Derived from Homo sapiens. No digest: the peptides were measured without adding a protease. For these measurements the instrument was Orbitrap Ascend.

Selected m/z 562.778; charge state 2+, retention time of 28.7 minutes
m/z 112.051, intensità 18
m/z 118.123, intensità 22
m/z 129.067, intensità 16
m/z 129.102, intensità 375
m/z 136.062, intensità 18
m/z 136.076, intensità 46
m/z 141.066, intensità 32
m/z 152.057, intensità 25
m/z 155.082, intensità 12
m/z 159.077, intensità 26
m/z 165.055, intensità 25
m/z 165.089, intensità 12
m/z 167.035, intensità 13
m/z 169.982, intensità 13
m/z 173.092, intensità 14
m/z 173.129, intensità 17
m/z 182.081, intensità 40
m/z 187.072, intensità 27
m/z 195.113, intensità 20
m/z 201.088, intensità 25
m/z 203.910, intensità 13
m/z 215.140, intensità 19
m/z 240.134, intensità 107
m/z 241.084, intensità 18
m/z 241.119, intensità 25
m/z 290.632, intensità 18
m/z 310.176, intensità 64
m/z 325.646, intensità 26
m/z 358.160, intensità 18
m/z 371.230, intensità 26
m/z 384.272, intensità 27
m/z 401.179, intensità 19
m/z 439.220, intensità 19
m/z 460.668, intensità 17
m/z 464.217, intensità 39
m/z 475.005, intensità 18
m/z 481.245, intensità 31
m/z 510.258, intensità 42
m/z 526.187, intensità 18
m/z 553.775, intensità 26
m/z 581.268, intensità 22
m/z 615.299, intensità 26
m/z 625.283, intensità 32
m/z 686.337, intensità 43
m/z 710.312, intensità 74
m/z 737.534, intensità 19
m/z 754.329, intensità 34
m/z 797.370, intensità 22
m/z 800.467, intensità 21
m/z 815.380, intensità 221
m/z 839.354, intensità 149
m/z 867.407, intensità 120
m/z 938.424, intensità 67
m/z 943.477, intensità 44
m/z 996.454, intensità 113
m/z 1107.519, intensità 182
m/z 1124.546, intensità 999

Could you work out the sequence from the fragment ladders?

For precursor m/z 562.778 and charge 2+: neutral mass 1123.541 Da.

y ions in order from the C-terminus, measured from water plus a proton (19.018):
y1 182.081: +163.063 = Y
y2 310.176: +128.095 = K
y3 439.220: +129.044 = E
y4 510.258: +71.038 = A
y5 625.283: +115.025 = D
y6 754.329: +129.046 = E
y7 867.407: +113.078 = L/I
y8 996.454: +129.047 = E
Taking the last y ion from MH+ leaves 128.09 = K

From the N-terminus, the b series, with one proton (1.007) as its origin:
b? 371.230: +370.223 = an unassigned stretch
b? 615.299: +244.069 = a gap consistent with D + E, or M(+15.99) + P
b? 686.337: +71.038 = A
b? 815.380: +129.043 = E
b? 943.477: +128.097 = K
Mass difference, last b ion to MH+ minus H2O: 163.06 = Y

Match: KEIEDAEKY, calculated mass 1123.540 Da. These steps cannot tell L from I.

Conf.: 0.99
Assigned peaks: Y immonium (136.076); y1 (182.081); b2-H2O (240.134); b2-NH3 (241.119); y2 (310.176); int. IED (358.160); b3 (371.230); y3 (439.220); y4 (510.258); p-H2O 2+ (553.775); b5 (615.299); y5 (625.283); b6 (686.337); y6 (754.329); b7-H2O (797.370); b7 (815.380); y7 (867.407); b8 (943.477); y8 (996.454); p (1124.546)
Probably mixed in: GEVEENERY, 2+, precursor 562.75. Ions: b2 (187.072); y4 (581.268); y5 (710.312); y6 (839.354); y7 (938.424)